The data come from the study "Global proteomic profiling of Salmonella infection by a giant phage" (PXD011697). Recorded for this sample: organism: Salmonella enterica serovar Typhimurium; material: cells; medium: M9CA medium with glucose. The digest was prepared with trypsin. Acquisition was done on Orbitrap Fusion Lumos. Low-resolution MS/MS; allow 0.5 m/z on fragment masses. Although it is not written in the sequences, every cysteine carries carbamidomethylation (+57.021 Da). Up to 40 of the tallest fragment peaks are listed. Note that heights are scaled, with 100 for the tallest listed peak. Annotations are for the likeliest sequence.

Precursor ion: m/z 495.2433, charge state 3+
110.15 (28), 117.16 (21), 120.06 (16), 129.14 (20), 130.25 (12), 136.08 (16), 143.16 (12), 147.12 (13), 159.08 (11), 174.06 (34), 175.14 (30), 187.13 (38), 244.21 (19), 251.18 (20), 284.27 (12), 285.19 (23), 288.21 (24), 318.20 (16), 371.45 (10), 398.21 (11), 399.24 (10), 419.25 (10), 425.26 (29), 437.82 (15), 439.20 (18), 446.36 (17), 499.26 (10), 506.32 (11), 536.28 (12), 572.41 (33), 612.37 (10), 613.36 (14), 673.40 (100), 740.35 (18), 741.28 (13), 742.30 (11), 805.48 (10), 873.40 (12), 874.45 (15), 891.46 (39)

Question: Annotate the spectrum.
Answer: 110.15 = imm(H); 120.06 = imm(F); 129.14 = y1-H2O; 147.12 = y1; 187.13 = a2; 284.27 = y2; 371.45 = y6 2+; 499.26 = b4; 536.28 = b9 2+; 612.37 = b5

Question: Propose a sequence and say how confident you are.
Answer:
1. TIFHLMPCAEHK (almost certain)